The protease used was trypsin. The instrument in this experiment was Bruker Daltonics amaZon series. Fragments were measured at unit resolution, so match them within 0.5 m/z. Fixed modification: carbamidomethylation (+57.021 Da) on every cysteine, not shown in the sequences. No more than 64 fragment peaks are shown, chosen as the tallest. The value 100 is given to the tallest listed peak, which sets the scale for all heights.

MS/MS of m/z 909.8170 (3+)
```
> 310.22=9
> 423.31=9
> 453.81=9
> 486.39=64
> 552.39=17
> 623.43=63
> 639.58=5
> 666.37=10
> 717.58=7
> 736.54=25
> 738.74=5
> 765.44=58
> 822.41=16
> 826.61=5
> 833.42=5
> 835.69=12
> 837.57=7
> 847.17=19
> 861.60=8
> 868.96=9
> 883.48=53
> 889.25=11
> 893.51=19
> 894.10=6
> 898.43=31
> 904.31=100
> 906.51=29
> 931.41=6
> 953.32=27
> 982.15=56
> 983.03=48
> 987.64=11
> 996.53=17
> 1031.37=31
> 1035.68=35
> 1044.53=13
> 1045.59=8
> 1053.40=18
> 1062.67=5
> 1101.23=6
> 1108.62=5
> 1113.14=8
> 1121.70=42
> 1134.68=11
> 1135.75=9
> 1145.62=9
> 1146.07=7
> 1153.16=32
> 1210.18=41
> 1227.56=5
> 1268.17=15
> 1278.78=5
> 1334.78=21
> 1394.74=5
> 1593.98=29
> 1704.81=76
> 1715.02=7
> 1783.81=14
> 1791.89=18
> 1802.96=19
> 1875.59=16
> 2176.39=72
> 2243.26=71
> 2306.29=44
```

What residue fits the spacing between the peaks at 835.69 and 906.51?
Delta = 70.82; match: alanine (A) (residue mass 71.04).

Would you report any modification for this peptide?
No modification to report.

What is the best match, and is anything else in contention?
- ATHLENVGNVVCVGGGTGVAVLHPITR [firm]

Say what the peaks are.
2176.39 y(22), 486.39 y(4), 623.43 y(5), 765.44 b(7), 982.15 y(20) 2+, 1121.70 b(23) 2+, 1035.68 b(10), 1153.16 y(23) 2+, 1031.37 y(21) 2+, 906.51 y(8), 1593.98 y(16), 953.32 y(19) 2+, 736.54 y(6), 1334.78 y(14), 847.17 y(17) 2+, 1053.40 b(22) 2+, 552.39 b(5), 996.53 b(21) 2+, 822.41 b(8), 1268.17 b(26)-H2O 2+, 835.69 y(7), 1134.68 b(11), 987.64 y(9)-H2O or b(21)-H2O 2+, 666.37 b(6), 310.22 b(3), 1135.75 b(11) isotope, 453.81 y(8) 2+, 423.31 b(4), 833.42 b(17) 2+, 639.58 y(13) 2+, 1062.67 y(10)

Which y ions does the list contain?
y4, y5, y6, y7, y8, y10, y13, y14, y16, y17, y19, y20, y21, y22 and y23.

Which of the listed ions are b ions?
b3, b4, b5, b6, b7, b8, b10, b11, b17, b21, b22 and b23.

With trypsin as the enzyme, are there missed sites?
None.